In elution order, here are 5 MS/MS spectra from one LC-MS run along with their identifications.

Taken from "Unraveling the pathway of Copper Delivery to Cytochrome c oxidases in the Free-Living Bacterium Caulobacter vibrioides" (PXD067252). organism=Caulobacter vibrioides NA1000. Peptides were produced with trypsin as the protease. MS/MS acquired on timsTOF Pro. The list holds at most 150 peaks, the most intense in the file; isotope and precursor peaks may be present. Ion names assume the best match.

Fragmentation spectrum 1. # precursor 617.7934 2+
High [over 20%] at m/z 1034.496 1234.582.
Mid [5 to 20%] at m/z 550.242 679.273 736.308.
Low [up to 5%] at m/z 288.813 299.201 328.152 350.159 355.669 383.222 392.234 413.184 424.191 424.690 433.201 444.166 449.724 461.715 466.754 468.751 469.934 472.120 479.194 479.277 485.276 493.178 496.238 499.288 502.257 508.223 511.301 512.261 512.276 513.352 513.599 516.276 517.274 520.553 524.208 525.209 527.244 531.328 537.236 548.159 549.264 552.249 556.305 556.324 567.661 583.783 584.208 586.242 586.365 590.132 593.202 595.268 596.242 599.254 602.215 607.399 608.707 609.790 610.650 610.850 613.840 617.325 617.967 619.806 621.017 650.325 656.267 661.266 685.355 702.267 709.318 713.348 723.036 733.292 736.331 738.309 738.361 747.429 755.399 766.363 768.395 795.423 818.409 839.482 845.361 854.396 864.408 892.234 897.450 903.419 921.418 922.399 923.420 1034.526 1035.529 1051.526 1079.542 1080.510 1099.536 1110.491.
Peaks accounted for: y3 +HGH (350.159); y4 +E (479.194); y5 +A (550.242); y6 +E (679.273); y7 +G (736.308); y8 +K (864.408); y9 +G (921.418); y10 +L (1034.496); b5 (499.288); b6 +G (556.305); b7 +E (685.355); y6-H2O (661.266); y8-NH3^2 (424.191); y9-H2O (903.419); prec (1234.582); y8-NH3^2+i (424.690)
Likeliest peptide: AELGKGEAEHGH
ID confidence: almost certain, 99%
PTMs: none
Explained intensity: 56%
Cleavages seen: 8 of 11
From protein: Nickel-cobalt-cadmium resistance protein NccB (CCNA_02807, A0A0H3CAR8)
Protein's organism: Caulobacter vibrioides

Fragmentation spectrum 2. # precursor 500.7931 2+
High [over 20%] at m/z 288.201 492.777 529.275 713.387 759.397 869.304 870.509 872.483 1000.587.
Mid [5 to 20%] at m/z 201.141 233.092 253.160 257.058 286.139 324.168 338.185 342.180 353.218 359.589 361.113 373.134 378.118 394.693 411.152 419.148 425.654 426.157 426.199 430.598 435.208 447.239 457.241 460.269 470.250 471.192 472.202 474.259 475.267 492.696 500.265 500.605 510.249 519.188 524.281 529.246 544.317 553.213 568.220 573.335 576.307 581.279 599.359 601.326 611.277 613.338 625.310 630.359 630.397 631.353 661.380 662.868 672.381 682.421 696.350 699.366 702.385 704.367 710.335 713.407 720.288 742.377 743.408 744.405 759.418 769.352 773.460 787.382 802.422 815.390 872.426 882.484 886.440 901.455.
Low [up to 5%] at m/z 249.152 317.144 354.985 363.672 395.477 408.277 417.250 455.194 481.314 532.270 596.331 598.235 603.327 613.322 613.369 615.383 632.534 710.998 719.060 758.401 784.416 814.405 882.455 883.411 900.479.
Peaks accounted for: y2 +IR (288.201); y4 +AD (474.259); y5 +V (573.335); y6 +G (630.359); y7 +E (759.397); y8 +I (872.483); b7 (713.387); y4-NH3 (457.241); y6-NH3 (613.338); y7-NH3 (742.377); b3-H2O (353.218); b7-NH3 (696.350); internal EGV (286.139); y4+i (475.267)
Likeliest peptide: KIEGVADIR
ID confidence: almost certain, 99%
PTMs: none
Explained intensity: 31%
Cleavages seen: 6 of 8
From protein: DNA gyrase subunit A (gyrA, A0A0H3C8L4)
Protein's organism: Caulobacter vibrioides

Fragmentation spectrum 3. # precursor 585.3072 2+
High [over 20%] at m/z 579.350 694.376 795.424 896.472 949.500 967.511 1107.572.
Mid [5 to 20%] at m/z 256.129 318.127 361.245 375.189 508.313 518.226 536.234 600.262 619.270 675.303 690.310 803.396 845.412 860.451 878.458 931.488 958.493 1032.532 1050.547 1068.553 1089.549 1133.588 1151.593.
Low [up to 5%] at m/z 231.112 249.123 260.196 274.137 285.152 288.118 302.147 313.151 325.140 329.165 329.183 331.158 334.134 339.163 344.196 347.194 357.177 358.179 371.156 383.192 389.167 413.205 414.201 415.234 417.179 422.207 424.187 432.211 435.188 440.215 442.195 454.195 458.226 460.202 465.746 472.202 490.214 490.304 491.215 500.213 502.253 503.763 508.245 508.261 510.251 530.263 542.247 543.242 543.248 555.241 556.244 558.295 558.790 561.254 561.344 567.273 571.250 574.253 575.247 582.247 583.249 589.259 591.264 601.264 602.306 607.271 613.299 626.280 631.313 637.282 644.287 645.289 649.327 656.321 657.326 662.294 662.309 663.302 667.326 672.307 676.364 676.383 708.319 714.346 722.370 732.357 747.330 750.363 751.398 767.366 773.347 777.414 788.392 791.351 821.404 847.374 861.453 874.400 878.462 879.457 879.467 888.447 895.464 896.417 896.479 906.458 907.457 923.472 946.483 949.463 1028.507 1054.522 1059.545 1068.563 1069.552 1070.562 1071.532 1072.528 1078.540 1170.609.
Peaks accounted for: y2 +LK (260.196); y3 +T (361.245); y4 +F (508.313); y5 +A (579.350); y6 +D (694.376); y7 +T (795.424); y8 +T (896.472); y9 +A (967.511); y10 +T (1068.553); b3 +TTA (274.137); b4 +T (375.189); b6 +TD (591.264); b7 +A (662.294); y4-H2O (490.304); y5-H2O (561.344); y6-H2O (676.364); y7-H2O (777.414); y8-H2O (878.462); y9-H2O (949.500); y10-H2O (1050.547); b3-H2O (256.129); b4-H2O (357.177); b5-H2O (458.226); b7-H2O (644.287); b8-H2O (791.351); a4 (347.194); internal FT-H2O (231.112); internal FT (249.123); internal TDA (288.118); internal TTD (318.127); internal ATTD (389.167); internal TDAF (435.188); b7-H2O+i (645.289); b7+i (663.302); y8-H2O+i (879.467); y10+i (1069.552); y10+2i (1070.562)
Likeliest peptide: TTATTDAFTLK
ID confidence: almost certain, 99%
PTMs: none
Explained intensity: 58%
Cleavages seen: 9 of 10
From protein: C4-dicarboxylate transport protein (CCNA_00264, A0A0H3C369)
Protein's organism: Caulobacter vibrioides

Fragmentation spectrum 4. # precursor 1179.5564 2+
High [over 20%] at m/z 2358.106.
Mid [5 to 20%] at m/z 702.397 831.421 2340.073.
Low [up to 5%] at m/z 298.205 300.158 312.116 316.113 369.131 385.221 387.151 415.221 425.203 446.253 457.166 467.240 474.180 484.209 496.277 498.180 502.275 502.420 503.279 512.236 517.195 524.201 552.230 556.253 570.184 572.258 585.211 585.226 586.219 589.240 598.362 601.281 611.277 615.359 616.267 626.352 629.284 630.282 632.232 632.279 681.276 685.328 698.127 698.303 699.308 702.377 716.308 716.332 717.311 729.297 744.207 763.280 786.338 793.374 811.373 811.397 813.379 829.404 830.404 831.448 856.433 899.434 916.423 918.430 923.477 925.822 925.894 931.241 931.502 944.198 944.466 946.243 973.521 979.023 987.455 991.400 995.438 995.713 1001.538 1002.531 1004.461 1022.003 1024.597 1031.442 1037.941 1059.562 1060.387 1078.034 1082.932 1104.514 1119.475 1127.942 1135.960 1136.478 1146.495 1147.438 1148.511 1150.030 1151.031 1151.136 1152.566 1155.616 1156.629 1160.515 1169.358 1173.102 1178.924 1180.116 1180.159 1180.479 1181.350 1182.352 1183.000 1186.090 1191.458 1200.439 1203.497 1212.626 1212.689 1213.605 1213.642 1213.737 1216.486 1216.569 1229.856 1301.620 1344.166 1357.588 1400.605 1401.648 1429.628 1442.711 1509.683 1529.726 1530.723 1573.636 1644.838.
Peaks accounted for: y6 (502.275); y7 +L (615.359); y8 +S (702.397); y9 +E (831.421); y11 +AV (1001.538); y13 +PG (1155.616); y14 +G (1212.626); y16 +DD (1442.711); y17 +S (1529.726); y22^2 (1022.003); b3 +GEE (316.113); b4 +A (387.151); b6 +EL (629.284); b7 +S (716.308); b8 +I (829.404); b9 +S (916.423); b10 +D (1031.442); b11 +D (1146.495); b12 +G (1203.497); b14 +PG (1357.588); y18-NH3^2 (813.379); b5-H2O (498.180); b6-H2O (611.277); b7-H2O (698.303); b8-H2O (811.373); b16-H2O (1509.683); a6 (601.281); prec (2358.106); b6+i (630.282); b7-H2O+i (699.308); b8+i (830.404); y13+i (1156.629); y17+i (1530.723)
Likeliest peptide: GEEAELSISDDGPGAVESLGGGVGR
ID confidence: highly likely, 90%
PTMs: none
Explained intensity: 60%
Cleavages seen: 14 of 24
From protein: histidine kinase (phyK, A0A0H3CDH4)
Protein's organism: Caulobacter vibrioides

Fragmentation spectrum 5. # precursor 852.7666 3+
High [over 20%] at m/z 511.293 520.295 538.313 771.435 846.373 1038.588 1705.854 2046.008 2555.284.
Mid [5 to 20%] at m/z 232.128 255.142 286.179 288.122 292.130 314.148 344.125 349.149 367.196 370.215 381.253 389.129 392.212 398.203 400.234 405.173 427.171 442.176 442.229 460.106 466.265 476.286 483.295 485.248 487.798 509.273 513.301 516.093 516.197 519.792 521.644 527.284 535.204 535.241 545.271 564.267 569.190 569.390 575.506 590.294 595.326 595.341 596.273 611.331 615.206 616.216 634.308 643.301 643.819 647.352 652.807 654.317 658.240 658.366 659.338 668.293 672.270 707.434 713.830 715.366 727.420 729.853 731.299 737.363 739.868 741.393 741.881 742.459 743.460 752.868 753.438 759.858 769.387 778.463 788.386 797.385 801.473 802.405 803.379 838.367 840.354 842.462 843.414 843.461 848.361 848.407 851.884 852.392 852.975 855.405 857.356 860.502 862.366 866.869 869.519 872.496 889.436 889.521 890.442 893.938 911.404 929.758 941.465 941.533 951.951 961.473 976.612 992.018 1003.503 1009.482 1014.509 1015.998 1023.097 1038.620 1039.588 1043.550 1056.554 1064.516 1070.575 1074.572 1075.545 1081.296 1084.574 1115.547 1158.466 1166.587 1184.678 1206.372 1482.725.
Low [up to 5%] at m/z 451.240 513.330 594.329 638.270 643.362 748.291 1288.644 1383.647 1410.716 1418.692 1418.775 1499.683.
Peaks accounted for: y7 (842.462); y8 +V (941.533); y9 +P (1038.588); y9^2 (519.792); y13^2 (741.881); b5 (398.203); b6 +I (511.293); b7 +F (658.366); b8 +L (771.435); b9 +T (872.496); b11 +SD (1074.572); b20 (2046.008); y7-CH4SO (778.463); y9-CH4SO^2 (487.798); y17-NH3^2 (941.465); y18-H2O^2 (1014.509); b8-H2O (753.438); b11-H2O (1056.554); a6 (483.295); y9+i (1039.588)
Likeliest peptide: APGTAIFLTSDPDMTPVALM[+15.9949]HNLK
ID confidence: highly likely, 90%
PTMs: oxidation on M20
Explained intensity: 18%
Cleavages seen: 10 of 23
From protein: Probable potassium transport system protein Kup (kup, B8GXM1)
Protein's organism: Caulobacter vibrioides